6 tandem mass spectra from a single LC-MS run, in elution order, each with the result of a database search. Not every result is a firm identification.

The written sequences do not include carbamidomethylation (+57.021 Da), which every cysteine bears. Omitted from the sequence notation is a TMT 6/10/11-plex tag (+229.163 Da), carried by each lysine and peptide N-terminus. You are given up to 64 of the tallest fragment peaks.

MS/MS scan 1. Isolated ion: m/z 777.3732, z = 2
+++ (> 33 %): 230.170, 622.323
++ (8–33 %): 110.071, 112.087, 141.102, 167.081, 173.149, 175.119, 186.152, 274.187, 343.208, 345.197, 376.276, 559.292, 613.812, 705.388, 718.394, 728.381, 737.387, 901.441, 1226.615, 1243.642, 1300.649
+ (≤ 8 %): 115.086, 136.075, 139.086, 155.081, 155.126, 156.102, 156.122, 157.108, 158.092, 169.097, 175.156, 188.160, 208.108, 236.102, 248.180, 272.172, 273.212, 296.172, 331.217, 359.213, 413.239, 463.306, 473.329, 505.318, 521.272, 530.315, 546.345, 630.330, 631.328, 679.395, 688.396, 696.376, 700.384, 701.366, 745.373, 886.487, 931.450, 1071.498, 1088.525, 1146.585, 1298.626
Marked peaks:
y1 +K 376.276
y2 +S 463.306
b1 +D 345.197
b3 +VD 559.292
b4 +A 630.330
b5 +A 701.366
y3-CH4SO 546.345
y6-CH4SO 931.450
prec-H3PO4 2+ 728.381
prec-CH4SO 2+ 745.373
imm Y 136.075
tag ion 230.170
Possible sequences:
#1 DVDAAY[Phospho]M[Oxidation]SK (likely, 80%)
#2 DVDAAYM[Oxidation]S[Phospho]K (long shot, 5%)
The fragments leave the site open.
Protein match: Keratin, type II cytoskeletal 7 (KRT7, P08729); Observed mass: 1552.732 Da

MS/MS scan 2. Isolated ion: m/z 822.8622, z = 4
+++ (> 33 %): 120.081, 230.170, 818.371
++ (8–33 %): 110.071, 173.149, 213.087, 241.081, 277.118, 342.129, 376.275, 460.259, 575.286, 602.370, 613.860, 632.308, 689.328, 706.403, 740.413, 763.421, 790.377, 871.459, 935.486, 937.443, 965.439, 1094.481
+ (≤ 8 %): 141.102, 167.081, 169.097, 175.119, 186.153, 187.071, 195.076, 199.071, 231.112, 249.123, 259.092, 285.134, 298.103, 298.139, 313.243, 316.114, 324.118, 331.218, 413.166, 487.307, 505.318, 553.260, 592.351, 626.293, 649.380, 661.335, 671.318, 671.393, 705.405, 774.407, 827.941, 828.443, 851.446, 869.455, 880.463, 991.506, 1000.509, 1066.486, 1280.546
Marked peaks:
y1 +K 376.275
y2 +E 505.318
y3 +P 602.370
b1 +T 331.218
b2 +E 460.259
b3 +D 575.286
b4 +G 632.308
b5 +G 689.328
b6 +E 818.371
b7 +F 965.439
b8 +E 1094.481
b10 +EG 1280.546
y2-H2O 487.307
y4-H3PO4 671.393
b5-H2O 671.318
a5 661.335
a6 790.377
a7 937.443
a8 1066.486
internal GE 187.071
internal EE-H2O 241.081
internal EF-CO 249.123
internal EE 259.092
internal EF 277.118
internal EEG-H2O 298.103
internal EEG 316.114
imm F 120.081
tag ion 230.170
Possible sequences:
#1 TEDGGEFEEGASENNAKES[Phospho]S[Phospho]PEK (toss-up, 55%)
#2 TEDGGEFEEGAS[Phospho]ENNAKESS[Phospho]PEK (long shot, 30%)
The fragments leave the site open.
Protein match: 17S U2 SnRNP complex component HTATSF1 (HTATSF1, O43719); Observed mass: 3287.420 Da

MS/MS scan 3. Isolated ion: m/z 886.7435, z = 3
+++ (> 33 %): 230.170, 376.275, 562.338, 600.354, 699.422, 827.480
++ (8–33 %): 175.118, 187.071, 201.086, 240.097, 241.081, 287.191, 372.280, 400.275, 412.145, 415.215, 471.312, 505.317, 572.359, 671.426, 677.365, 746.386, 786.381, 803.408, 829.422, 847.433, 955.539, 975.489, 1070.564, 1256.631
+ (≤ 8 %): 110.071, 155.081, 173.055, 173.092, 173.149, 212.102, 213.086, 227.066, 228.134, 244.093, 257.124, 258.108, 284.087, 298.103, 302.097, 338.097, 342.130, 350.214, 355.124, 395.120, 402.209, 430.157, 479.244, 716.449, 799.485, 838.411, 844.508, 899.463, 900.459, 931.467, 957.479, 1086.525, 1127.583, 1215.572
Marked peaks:
y1 +K 376.275
y2 +E 505.317
y3 +G 562.338
y4 +D 677.365
b1 +G 287.191
b2 +L 400.275
b3 +A 471.312
b4 +E 600.354
b5 +V 699.422
b6 +Q 827.480
b7 +Q 955.539
b8 +D 1070.564
b9 +G 1127.583
b10 +E 1256.631
y5-H3PO4 746.386
y6-H3PO4 847.433
y8-H3PO4 975.489
a2 372.280
a4 572.359
a5 671.426
a6 799.485
internal AT-H2O 155.081
internal DG 173.055
internal AT 173.092
internal GE 187.071
internal AE 201.086
internal VQ 228.134
internal GEA-H2O 240.097
internal QD 244.093
internal QQ 257.124
internal GEA 258.108
internal DGE-H2O 284.087
internal DGE 302.097
internal QDGE 430.157
tag ion 230.170
Possible sequences:
#1 GLAEVQQDGEAEEGATS[Phospho]DGEK (very likely, 90%)
#2 GLAEVQQDGEAEEGAT[Phospho]SDGEK (long shot, 5%)
The fragments leave the site open.
Protein match: A-kinase anchor protein 12 (AKAP12, Q02952); Observed mass: 2657.209 Da

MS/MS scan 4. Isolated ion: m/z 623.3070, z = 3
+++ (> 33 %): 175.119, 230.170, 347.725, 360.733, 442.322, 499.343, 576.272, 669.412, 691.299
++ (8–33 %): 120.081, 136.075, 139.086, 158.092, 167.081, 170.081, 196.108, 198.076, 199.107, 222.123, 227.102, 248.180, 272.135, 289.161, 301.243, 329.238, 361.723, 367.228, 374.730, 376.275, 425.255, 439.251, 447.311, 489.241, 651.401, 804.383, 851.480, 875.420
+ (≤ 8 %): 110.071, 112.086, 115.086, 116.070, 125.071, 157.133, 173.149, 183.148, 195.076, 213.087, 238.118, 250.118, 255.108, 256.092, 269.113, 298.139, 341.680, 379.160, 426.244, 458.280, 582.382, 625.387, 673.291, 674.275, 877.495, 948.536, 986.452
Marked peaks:
y1 +R 175.119
y2 +N 289.161
y4 +AE 489.241
y5 +S 576.272
y6 +D 691.299
y7 +I 804.383
y8 +A 875.420
b1 +V 329.238
b2 +L 442.322
b3 +G 499.343
y1-NH3 158.092
y2-NH3 272.135
y6-H2O 673.291
y6-NH3 674.275
y9-H2O 986.452
b4-H2O 582.382
b5-H3PO4 669.412
a1 301.243
internal PEA 298.139
imm R-NH3 112.086
tag ion 230.170
Possible sequences:
#1 VLGTS[Phospho]PEAIDSAENR (likely, 75%)
#2 VLGT[Phospho]SPEAIDSAENR (long shot, 20%)
The fragments leave the site open.
Protein match: Multifunctional protein CAD (CAD, P27708); Observed mass: 1866.899 Da

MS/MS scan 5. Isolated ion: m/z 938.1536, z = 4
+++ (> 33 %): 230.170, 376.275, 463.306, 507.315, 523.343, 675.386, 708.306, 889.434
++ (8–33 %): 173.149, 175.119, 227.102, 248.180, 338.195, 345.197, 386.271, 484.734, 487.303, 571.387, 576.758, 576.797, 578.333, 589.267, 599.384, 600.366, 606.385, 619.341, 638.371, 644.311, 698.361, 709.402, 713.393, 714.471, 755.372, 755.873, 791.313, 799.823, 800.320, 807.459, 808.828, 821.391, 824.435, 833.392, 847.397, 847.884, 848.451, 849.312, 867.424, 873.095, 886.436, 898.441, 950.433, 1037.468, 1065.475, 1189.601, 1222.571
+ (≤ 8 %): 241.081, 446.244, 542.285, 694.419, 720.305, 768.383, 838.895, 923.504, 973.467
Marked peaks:
y1 +K 376.275
y2 +S 463.306
y3 +D 578.333
y4 +P 675.386
y4 2+ 338.195
b1 +D 345.197
b2 +T 446.244
b4 +M[Oxidation]D 708.306
b5 +L 821.391
b6 +E 950.433
b7 +S 1037.468
b4-CH4SO 644.311
b6-CH4SO 886.436
b7-CH4SO 973.467
tag ion 230.170
Possible sequences:
#1 DTM[Oxidation]DLESS[Phospho]S[Phospho]SEEEKEDDDDALVPDSK (long shot, 30%)
#2 DTM[Oxidation]DLESS[Phospho]SS[Phospho]EEEKEDDDDALVPDSK (long shot, 25%)
#3 DTM[Oxidation]DLESSS[Phospho]S[Phospho]EEEKEDDDDALVPDSK (long shot, 25%)
The fragments leave the site open.
Observed mass: 3748.585 Da

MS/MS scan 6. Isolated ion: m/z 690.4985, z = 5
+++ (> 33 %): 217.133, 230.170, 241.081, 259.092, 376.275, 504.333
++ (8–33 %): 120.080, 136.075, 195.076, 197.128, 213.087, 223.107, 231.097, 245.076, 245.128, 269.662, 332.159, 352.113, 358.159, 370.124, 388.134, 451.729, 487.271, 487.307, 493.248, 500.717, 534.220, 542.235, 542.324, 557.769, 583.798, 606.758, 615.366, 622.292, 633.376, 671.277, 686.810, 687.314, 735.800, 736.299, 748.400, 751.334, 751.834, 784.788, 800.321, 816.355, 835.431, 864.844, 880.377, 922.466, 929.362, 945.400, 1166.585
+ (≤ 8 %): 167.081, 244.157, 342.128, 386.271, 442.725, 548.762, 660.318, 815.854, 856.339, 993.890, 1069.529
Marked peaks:
y1 +K 376.275
y2 +Q 504.333
y3 +E 633.376
y4 +D 748.400
y5 +S 835.431
y6 +S 922.466
y7 +F 1069.529
y8 +P 1166.585
y8 2+ 583.798
b1 +R 386.271
b7 2+ 500.717
b11 2+ 784.788
y2-NH3 487.307
y2-NH3 2+ 244.157
y3-H2O 615.366
b3-H3PO4 542.324
b3-H2O 622.292
b7-H3PO4 2+ 451.729
b8-H3PO4 2+ 542.235
b9-H3PO4 2+ 606.758
b10-H3PO4 2+ 671.277
b11-H3PO4 2+ 735.800
b12-H3PO4 2+ 800.321
b13-H3PO4 2+ 864.844
b14-H3PO4 2+ 929.362
b15-H3PO4 2+ 993.890
internal VP 197.128
internal PF-CO 217.133
internal EE-CO 231.097
internal EE-H2O 241.081
internal DE 245.076
internal PF 245.128
internal EE 259.092
internal PFS 332.159
internal EEV 358.159
internal EEE-H2O 370.124
internal EEE 388.134
internal PFSSD 534.220
imm F 120.080
tag ion 230.170
b11-H3PO4 2+ 13C 736.299
Possible sequences:
#1 RSS[Phospho]TSGDT[Phospho]EEEEEEEVVPFSSDEQK (long shot, 35%)
#2 RS[Phospho]STSGDT[Phospho]EEEEEEEVVPFSSDEQK (long shot, 30%)
#3 RSSTS[Phospho]GDT[Phospho]EEEEEEEVVPFSSDEQK (long shot, 20%)
#4 RSST[Phospho]SGDT[Phospho]EEEEEEEVVPFSSDEQK (long shot, 10%)
The fragments leave the site open.
Protein match: Zinc finger protein 185 (ZNF185, O15231); Observed mass: 3447.456 Da

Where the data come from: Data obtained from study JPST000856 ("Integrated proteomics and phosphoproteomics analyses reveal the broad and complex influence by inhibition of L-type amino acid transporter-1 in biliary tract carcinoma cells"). The material is from Homo sapiens. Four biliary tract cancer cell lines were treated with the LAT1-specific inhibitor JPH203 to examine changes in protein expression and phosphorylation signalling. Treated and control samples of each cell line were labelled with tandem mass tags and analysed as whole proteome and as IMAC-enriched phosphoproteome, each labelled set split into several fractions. Sample details: strain: HuCCT1; material: biliary tract cancer cells; extract: IMAC phosphopeptide enrichment. The protease used was trypsin. The instrument in this experiment was Q Exactive.